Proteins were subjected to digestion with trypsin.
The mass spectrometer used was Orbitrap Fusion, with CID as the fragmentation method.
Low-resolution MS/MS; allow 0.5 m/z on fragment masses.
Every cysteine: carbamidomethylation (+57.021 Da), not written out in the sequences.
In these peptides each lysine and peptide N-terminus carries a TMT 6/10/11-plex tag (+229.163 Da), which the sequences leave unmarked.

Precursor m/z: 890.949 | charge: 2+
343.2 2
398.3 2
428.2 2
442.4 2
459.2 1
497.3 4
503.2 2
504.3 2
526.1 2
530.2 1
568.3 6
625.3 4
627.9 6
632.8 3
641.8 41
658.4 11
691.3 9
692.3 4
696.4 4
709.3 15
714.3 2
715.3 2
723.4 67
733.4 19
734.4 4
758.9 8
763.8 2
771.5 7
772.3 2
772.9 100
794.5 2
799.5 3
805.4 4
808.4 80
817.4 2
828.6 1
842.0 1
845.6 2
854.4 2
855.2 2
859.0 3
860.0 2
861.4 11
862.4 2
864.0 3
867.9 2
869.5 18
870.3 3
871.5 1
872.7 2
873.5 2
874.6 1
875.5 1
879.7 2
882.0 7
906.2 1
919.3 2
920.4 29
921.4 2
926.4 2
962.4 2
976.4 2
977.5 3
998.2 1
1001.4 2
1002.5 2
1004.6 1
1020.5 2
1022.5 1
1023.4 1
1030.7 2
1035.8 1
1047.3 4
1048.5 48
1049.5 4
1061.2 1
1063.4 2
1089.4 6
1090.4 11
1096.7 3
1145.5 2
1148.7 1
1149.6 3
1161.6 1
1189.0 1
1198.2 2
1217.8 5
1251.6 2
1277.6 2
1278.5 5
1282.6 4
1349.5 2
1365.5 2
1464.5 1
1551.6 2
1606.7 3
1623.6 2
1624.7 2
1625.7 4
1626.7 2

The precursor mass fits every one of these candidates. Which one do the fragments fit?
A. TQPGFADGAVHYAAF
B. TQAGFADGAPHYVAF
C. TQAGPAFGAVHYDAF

B, peptide TQAGFADGAPHYVAF. Matched fragment ions of the b and y series: 3 for A, 17 for B and 8 for C.

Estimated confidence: 99%
Fragment assignments:
| m/z | ion |
|---|---|
| 772.9 | b13++ |
| 808.4 | b14++ |
| 723.4 | b12++ |
| 1048.5 | b9 |
| 641.8 | b11++ |
| 920.4 | b7 |
| 733.4 | y6 |
| 861.4 | y8 |
| 882.0 | parent-H2O++ |
| 1282.6 | b11 |
| 1049.5 | b9 iso1 |
| 734.4 | b5 |
| 805.4 | b6 |
| 977.5 | b8 |
| 1020.5 | a9 |
| 862.4 | y8 iso1 |
| 1145.5 | b10 |
| 921.4 | b7 iso1 |